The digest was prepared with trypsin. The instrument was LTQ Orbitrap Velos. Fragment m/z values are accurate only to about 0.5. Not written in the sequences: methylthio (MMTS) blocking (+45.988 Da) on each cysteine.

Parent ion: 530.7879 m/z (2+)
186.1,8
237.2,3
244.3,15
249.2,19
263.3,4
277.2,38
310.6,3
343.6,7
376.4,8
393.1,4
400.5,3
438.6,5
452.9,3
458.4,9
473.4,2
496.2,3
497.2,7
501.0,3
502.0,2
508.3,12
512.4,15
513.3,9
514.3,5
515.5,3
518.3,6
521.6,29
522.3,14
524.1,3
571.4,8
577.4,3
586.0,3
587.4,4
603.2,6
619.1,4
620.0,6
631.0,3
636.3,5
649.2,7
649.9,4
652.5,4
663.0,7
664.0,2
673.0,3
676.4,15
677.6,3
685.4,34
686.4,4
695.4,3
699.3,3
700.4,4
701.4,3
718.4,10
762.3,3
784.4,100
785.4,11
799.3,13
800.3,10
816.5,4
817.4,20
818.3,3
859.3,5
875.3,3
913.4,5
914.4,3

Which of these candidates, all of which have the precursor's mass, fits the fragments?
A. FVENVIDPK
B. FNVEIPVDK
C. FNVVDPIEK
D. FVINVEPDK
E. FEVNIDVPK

FEVNIDVPK, choice E. Matched b and y ions by option: 8 for A, 8 for B, 6 for C, 6 for D and 13 for E.

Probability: 0.99
Fragment ions: y7+ (784.4), b2+ (277.2), y6+ (685.4), precursor-H2O++ (521.6), b7+ (817.4), a2+ (249.2), y2+ (244.3), b7-H2O+ (799.3), y7+ M+1 (785.4), b6+ (718.4), y4+ (458.4), b3+ (376.4), y5+ (571.4), b5+ (603.2), y8+ (913.4), b6-H2O+ (700.4), y6+ M+1 (686.4), b7+ M+1 (818.3)